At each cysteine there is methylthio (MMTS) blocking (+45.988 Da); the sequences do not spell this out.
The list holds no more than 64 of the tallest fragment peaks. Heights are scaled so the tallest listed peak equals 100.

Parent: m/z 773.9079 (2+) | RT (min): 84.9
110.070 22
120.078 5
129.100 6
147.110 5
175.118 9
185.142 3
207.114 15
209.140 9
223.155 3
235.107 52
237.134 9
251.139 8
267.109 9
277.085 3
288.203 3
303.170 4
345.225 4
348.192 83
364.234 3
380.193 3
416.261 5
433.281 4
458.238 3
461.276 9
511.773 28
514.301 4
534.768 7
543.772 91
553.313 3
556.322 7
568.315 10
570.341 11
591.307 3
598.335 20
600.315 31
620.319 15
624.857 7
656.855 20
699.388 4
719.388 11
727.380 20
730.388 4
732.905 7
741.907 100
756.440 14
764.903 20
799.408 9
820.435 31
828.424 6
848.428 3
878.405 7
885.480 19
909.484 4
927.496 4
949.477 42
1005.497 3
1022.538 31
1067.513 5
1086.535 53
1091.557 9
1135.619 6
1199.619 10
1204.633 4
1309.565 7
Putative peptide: SFLIHETVGM(ox)AGIR [confident, 99%]
PTMs: oxidation on M10; Error: +2.5 ppm; Source protein: protein disulfide-isomerase (HPBE_LOCUS18372, A0A183G8Y5); Protein positions: 181-194; Measured neutral mass: 1545.801 Da; Order taken from the database: G9-M10
Assignments:
* 110.070 = Imm-H
* 120.078 = Imm-F
* 175.118 = y1
* 207.114 = a2
* 235.107 = b2
* 267.109 = int(HE)
* 288.203 = y2
* 345.225 = y3
* 348.192 = b3
* 364.234 = int(LIH)
* 380.193 = int(IHE)
* 416.261 = y4
* 433.281 = a4
* 461.276 = b4
* 511.773 = y10-CH4SO++
* 534.768 = y10-H2O++
* 543.772 = y10++
* 556.322 = y6-CH4SO
* 568.315 = y11-CH4SO++
* 570.341 = a5
* 591.307 = y11-H2O++
* 598.335 = b5
* 600.315 = y11++
* 620.319 = y6
* 624.857 = y12-CH4SO++
* 656.855 = y12++
* 719.388 = y7
* 727.380 = b6
* 730.388 = y13++
* 741.907 = precursor-CH4SO++
* 756.440 = y8-CH4SO
* 764.903 = precursor-H2O++
* 820.435 = y8
* 828.424 = b7
* 885.480 = y9-CH4SO
* 909.484 = b8-H2O
* 927.496 = b8
* 949.477 = y9
* 1022.538 = y10-CH4SO
* 1086.535 = y10
* 1135.619 = y11-CH4SO
* 1199.619 = y11

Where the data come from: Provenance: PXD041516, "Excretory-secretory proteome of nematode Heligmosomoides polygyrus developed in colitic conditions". The sample analysed here came from Heligmosomoides polygyrus bakeri. Sample conditions: material: excretory-secretory products; time: L4 stage (6 days post infection). Proteins were subjected to digestion with trypsin. The peptides were measured on LTQ Orbitrap Elite.